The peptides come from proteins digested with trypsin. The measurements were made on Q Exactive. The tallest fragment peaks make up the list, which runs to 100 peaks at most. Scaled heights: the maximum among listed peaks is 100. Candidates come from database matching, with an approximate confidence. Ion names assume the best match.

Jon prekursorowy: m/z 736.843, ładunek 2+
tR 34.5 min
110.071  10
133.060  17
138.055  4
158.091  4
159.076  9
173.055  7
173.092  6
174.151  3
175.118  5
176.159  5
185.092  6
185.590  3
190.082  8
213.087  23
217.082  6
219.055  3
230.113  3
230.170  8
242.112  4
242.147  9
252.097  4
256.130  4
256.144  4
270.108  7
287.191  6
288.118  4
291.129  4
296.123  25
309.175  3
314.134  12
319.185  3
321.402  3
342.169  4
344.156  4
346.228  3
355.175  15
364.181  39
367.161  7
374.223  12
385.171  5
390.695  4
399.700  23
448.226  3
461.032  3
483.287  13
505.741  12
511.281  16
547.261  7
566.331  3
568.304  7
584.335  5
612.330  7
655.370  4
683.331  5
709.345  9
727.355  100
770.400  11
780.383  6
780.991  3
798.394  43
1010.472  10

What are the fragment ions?
133.06,y1
190.08,y2
291.13,y3
287.19,b1
374.22,b2
511.28,b3
612.33,b4
727.36,b5
798.39,b6
399.70,b6^2
448.23,b7^2
1010.47,b8
505.74,b8^2
173.06,y2-17
344.16,y4-18
709.35,b5-18
780.38,b6-18
390.70,b6-18^2
547.26,b9-18^2
346.23,a2
483.29,a3
584.34,a4
770.40,a6
159.08,TG internal
173.09,TA internal
185.09,PD-28 internal
213.09,PD internal
217.08,TD internal
230.11,ATG internal
270.11,TDA-18 internal
288.12,TDA internal
296.12,PDT-18 internal
314.13,PDT internal
385.17,TDAP internal
110.07,imm. H
230.17,cleaved tag

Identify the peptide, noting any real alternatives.
#1 (+229.16)-GSHTDAPDTATGN, 0.99